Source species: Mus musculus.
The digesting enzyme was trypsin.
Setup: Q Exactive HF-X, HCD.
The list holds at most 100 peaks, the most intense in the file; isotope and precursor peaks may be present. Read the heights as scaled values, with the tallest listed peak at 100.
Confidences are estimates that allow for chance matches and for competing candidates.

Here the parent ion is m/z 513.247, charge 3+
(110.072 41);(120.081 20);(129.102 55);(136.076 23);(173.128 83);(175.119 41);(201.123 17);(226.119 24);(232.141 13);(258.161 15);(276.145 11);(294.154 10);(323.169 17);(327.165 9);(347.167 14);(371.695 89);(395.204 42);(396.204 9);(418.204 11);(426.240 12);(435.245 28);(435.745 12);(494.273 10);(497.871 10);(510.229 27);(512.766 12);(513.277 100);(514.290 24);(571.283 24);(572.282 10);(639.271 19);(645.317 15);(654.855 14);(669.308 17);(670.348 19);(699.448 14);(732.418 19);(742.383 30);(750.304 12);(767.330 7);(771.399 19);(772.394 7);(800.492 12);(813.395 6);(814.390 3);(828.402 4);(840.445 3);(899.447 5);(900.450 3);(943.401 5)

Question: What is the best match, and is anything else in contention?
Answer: SLERGLDQEDYGR
Confidence: confident

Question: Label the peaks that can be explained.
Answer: a2 = 173.128; y3 = 395.204; y1 = 175.119; y4 = 510.229; imm(Y) = 136.076; b7 = 771.399; y5 = 639.271; y11^2 = 669.308; b2 = 201.123; y2 = 232.141; y6-NH3 = 750.304; y3+i = 396.204; y6 = 767.330

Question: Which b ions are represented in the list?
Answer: b2 and b7.

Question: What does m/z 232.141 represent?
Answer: The m/z 232.141 peak is y2, meaning the last 2 residues (GR), charge 1+.

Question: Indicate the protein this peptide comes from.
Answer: Tight junction protein 2 (Tjp2, Q9Z0U1), residues 173 to 185.

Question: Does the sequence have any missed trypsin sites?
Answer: 1 left uncut: after R4.